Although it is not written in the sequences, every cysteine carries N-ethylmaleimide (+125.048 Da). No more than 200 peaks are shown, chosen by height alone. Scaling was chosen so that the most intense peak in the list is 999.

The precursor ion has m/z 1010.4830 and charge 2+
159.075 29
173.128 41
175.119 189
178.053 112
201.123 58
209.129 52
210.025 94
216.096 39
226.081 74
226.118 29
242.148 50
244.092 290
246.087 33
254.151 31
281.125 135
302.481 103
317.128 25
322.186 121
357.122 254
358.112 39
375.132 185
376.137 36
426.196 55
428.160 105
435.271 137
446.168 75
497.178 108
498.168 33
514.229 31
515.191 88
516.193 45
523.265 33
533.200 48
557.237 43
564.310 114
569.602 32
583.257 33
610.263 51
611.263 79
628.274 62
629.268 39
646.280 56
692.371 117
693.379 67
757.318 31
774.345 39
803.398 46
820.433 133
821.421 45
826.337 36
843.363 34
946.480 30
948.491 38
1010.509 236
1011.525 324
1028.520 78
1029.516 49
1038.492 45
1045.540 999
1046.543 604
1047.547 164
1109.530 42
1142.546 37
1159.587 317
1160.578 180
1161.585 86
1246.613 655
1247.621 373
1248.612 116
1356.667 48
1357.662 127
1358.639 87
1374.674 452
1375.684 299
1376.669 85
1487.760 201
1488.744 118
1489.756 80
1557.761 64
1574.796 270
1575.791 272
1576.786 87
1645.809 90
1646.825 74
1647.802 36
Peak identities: 175.119 is y1 +R, 322.186 is y2 +F, 435.271 is y3 +L, 564.310 is y4 +E, 692.371 is y5 +Q, 820.433 is y6 +Q, 948.491 is y7 +Q, 1045.540 is y8 +P, 1159.587 is y9 +N, 1246.613 is y10 +S, 1374.674 is y11 +Q, 1487.760 is y12 +L, 1574.796 is y13 +S, 1645.809 is y14 +A, 244.092 is b2 +EN, 375.132 is b3 +M, 446.168 is b4 +A, 533.200 is b5 +S, 646.280 is b6 +L, 774.345 is b7 +Q, 803.398 is y6-NH3, 1028.520 is y8-NH3, 1142.546 is y9-NH3, 1356.667 is y11-H2O, 1357.662 is y11-NH3, 1557.761 is y13-NH3, 226.081 is b2-H2O, 357.122 is b3-H2O, 358.112 is b3-NH3, 428.160 is b4-H2O, 515.191 is b5-H2O, 628.274 is b6-H2O, 629.268 is b6-NH3, 757.318 is b7-NH3, 843.363 is b8-H2O, 216.096 is a2, 159.075 is internal AS, 173.128 is internal SL-CO, 201.123 is internal SL, 226.118 is internal PQ, 242.148 is internal LQ, 317.128 is internal NMA, 376.137 is b3 isotope, 516.193 is b5-H2O isotope, 693.379 is y5 isotope, 1029.516 is y8-NH3 isotope, 1046.543 is y8 isotope, 1047.547 is y8 2nd isotope, 1247.621 is y10 isotope, 1375.684 is y11 isotope, 1575.791 is y13 isotope, 1576.786 is y13 2nd isotope, 1646.825 is y14 isotope
Top hit: ENMASLQSNPQQQELFR
Confidence: 0.99
Modified residues: none
Molecular formula: C84H134N26O30S
Precursor mass error: +1.7 ppm
Cleavages seen: 15 of 16
Protein match: Very long-chain specific acyl-CoA dehydrogenase, mitochondrial (Acadvl, P45953)
Species: Rattus norvegicus
Neutral mass: 2018.951 Da
Order not shown by the fragments: E1-N2

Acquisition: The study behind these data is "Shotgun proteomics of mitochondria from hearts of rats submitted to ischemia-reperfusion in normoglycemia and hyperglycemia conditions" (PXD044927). The sample material stems from Rattus norvegicus. The sample: material: cardiac mitochondria; treatment: ex vivo ischemia-reperfusion; medium: hyperglycemic Krebs-Henseleit buffer. Proteolytic enzyme: trypsin. Measured on Q Exactive HF.